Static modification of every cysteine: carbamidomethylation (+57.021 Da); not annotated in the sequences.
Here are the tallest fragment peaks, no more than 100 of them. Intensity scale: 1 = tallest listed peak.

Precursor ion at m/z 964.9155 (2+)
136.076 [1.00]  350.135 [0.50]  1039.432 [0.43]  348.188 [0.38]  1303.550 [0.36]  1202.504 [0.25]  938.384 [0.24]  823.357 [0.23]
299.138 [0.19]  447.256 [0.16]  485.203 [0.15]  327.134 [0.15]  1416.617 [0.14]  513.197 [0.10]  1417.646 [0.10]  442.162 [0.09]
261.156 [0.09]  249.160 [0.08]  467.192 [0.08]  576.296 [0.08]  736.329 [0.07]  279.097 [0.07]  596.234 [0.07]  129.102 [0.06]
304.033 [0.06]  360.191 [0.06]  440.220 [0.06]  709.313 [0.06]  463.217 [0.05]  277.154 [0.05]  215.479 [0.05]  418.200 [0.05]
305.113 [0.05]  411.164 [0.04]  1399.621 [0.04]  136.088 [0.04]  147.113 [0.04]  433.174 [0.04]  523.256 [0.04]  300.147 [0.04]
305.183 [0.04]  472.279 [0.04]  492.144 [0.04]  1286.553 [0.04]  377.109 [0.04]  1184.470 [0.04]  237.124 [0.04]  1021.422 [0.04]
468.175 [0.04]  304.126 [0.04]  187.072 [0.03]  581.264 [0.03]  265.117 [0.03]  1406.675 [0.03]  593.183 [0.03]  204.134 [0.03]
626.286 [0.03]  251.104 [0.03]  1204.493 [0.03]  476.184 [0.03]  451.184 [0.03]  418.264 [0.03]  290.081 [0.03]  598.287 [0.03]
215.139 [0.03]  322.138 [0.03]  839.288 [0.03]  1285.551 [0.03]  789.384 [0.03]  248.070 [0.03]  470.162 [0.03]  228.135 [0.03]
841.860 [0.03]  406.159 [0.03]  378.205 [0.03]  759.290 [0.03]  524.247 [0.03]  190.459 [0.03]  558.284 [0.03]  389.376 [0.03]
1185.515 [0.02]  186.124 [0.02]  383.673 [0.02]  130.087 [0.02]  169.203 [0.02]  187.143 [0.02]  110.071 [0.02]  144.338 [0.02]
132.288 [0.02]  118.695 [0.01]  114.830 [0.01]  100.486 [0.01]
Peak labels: 129.10 y1-H2O | 130.09 y1-NH3 | 136.08 Y immonium | 147.11 y1 | 186.12 y2-H2O | 187.07 b2 | 187.14 int LT-CO | 204.13 y2 | 215.14 int LT | 237.12 int TY-CO | 248.07 int SC | 249.16 int YL-CO | 251.10 int DY-CO | 261.16 y3 | 265.12 int TY | 277.15 int YL | 279.10 int DY | 290.08 int CE | 299.14 int YY-CO | 322.14 a3 | 327.13 int YY | 348.19 y4 | 350.14 b3 | 360.19 int YLT-H2O | 378.21 int YLT | 440.22 int YYL | 442.16 int DYY | 447.26 y5 | 476.18 int SCEV | 485.20 a4 | 513.20 b4 | 558.28 y6-H2O | 576.30 y6 | 598.29 a5 | 626.29 b5 | 709.31 b6-H2O | 736.33 y7 | 823.36 y8 | 938.38 y9 | 1021.42 y10-H2O | 1039.43 y10 | 1202.50 y11 | 1285.55 y12-H2O | 1286.55 y12-H2O isotope | 1303.55 y12 | 1399.62 y13-NH3 | 1416.62 y13
What it could be: {"ADYYLTYTN(+0.98)SCEVSGGK": 0.99}
PTMs: deamidation on N9
Molecular formula: C83H121N19O32S
Cleavages seen: 15 of 16
From protein: Acyl-CoA dehydrogenase (HCBAA847_0506, A0AAI8QGJ6)
Residues: 157-173
Species: Helicobacter cinaedi
Measured neutral mass: 1927.816 Da
Residues whose order the peaks leave open: A1-D2

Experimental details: The material is from Helicobacter cinaedi CCUG 18818 = ATCC BAA-847. Sample details: strain: ATCC BAA-847. Cleavage enzyme: trypsin. Instrument of acquisition: Q Exactive HF.